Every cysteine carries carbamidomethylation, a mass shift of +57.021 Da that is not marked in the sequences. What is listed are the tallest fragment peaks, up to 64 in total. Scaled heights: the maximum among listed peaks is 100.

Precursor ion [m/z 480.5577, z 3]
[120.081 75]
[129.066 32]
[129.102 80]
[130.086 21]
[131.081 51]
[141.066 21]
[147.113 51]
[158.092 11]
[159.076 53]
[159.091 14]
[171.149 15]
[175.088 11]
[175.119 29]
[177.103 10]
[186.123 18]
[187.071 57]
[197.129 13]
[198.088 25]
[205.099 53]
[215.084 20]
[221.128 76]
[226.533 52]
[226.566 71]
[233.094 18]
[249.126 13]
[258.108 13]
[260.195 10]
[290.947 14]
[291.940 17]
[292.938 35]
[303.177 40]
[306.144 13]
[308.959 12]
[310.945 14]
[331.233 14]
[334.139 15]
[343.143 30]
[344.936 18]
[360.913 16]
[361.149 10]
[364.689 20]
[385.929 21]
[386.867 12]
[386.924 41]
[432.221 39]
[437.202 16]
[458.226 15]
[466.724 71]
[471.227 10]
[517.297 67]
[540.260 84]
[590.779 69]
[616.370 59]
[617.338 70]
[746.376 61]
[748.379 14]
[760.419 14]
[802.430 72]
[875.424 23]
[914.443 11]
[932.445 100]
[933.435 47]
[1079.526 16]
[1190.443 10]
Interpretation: GAMTFGEEGKEGAR (firm)
Modifications: none
Formula: C59H94N18O22S
Mass error: +0.1 ppm
Explained intensity: 39%
Backbone bonds with an ion: 10 of 13
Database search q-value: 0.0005
Matched peaks:
175.12 → y1
303.18 → y3
432.22 → y4
617.34 → y6
746.38 → y7
875.42 → y8
932.45 → y9
466.72 → y9(2+)
1079.53 → y10
540.26 → y10(2+)
590.78 → y11(2+)
129.07 → b2
361.15 → b4
158.09 → y1-NH3
364.69 → y7-H2O(2+)
914.44 → y9-H2O
343.14 → b4-H2O
258.11 → internal-EGA
306.14 → internal-TFG
334.14 → internal-FGE
120.08 → imm. F

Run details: The material is from Fomitopsis pinicola. The digesting enzyme was trypsin. Instrument of acquisition: Orbitrap Exploris 480.